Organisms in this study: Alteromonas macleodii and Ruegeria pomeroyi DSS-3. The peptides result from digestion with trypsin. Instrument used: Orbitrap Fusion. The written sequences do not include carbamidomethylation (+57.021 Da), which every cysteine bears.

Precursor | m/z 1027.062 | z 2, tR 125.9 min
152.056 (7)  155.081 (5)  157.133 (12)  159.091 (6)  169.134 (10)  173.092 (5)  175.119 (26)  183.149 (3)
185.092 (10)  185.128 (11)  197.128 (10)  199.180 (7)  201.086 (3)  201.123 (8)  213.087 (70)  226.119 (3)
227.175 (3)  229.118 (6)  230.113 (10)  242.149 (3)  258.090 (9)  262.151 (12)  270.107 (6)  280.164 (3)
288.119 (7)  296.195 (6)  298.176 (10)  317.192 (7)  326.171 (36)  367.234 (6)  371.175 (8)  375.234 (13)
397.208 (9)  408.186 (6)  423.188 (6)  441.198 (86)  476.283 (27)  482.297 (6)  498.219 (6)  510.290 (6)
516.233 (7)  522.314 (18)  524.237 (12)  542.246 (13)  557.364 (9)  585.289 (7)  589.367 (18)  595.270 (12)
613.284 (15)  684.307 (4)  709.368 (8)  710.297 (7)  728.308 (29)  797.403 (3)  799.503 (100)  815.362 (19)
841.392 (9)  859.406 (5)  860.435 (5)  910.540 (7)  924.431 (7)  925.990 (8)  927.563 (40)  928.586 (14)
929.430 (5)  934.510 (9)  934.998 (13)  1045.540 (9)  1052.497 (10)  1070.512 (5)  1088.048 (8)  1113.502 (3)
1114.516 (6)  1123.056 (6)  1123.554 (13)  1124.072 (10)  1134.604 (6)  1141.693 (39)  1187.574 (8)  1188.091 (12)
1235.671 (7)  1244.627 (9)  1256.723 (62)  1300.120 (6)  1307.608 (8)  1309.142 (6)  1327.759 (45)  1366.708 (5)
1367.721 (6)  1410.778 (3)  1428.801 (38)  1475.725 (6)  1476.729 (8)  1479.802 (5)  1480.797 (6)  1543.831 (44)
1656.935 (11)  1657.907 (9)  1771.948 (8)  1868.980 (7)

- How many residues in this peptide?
  The peptide is 19 residues long.

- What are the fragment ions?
  799.503  y7
441.198  internal PDLD
213.087  internal PD
1256.723  y11
1327.759  y12
1543.831  y14
927.563  y8
1141.693  y10
1428.801  y13
326.171  internal LPD
476.283  y4
175.119  y1
589.367  y5
613.284  internal PDLDTA
934.998  y17++
375.234  y3
542.246  internal PDLDT
262.151  y2
157.133  a2
185.128  b2
185.092  internal PD-CO
230.113  internal TQ
397.208  b4
201.123  internal LS
925.990  y17-H2O++
1771.948  y16
199.180  internal IL-CO
1868.980  y17
288.119  internal DTA
910.540  y8-NH3
229.118  internal DL
482.297  a5
270.107  internal DTA-H2O
510.290  b5
173.092  internal TA
155.081  internal TA-H2O
227.175  internal IL
226.119  internal QP
797.403  b8

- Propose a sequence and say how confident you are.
  ALPDLDTADLTQPILTLSR, almost certain